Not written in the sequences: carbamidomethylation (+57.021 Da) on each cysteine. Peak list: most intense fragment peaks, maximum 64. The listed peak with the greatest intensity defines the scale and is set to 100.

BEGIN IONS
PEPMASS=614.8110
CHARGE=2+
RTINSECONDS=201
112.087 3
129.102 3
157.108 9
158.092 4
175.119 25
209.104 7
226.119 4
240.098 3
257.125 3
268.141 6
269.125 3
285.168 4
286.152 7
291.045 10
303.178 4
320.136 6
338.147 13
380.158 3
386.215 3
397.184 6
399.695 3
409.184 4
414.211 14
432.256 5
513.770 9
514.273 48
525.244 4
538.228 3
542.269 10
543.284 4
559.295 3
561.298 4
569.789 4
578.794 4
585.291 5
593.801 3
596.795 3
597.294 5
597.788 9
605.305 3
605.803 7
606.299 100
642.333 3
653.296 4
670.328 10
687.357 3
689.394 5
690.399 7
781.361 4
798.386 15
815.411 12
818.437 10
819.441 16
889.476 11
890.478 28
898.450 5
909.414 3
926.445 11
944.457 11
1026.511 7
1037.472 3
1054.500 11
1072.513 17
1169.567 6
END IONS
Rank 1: RQEQQQQQR
Estimated probability: 99%
Modifications: none | Formula: C47H81N21O18 | Theoretical neutral mass: 1227.6068 Da | Matched intensity: 66% | Cleavages seen: 8 of 8 | Measured neutral mass: 1227.607 Da
Marked peaks: 112.087 immonium R-NH3 | 157.108 y1-H2O | 158.092 y1-NH3 | 175.119 y1 | 257.125 internal QQ | 268.141 b2-NH3 | 285.168 b2 | 286.152 y2-NH3 | 303.178 y2 | 386.215 a3 | 397.184 b3-NH3 | 399.695 b6^2 | 414.211 b3 | 514.273 a4 | 525.244 b4-NH3 | 542.269 b4 | 559.295 y4 | 605.803 precursor-H2O^2 | 606.299 precursor-NH3^2 | 642.333 a5 | 653.296 b5-NH3 | 670.328 b5 | 687.357 y5 | 781.361 b6-NH3 | 798.386 b6 | 815.411 y6 | 898.450 a7 | 909.414 b7-NH3 | 926.445 b7 | 944.457 y7 | 1026.511 a8 | 1037.472 b8-NH3 | 1054.500 b8 | 1072.513 y8

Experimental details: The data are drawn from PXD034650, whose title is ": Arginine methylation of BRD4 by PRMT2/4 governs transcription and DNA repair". The sample comes from Homo sapiens. Sample details: strain: HEK293T; material: Myc-BRD4 immunoprecipitate gel band; genotype: overexpression of Myc-BRD4. Proteins were cut into peptides with trypsin. The instrument was Orbitrap Fusion Lumos, and the fragmentation method was HCD.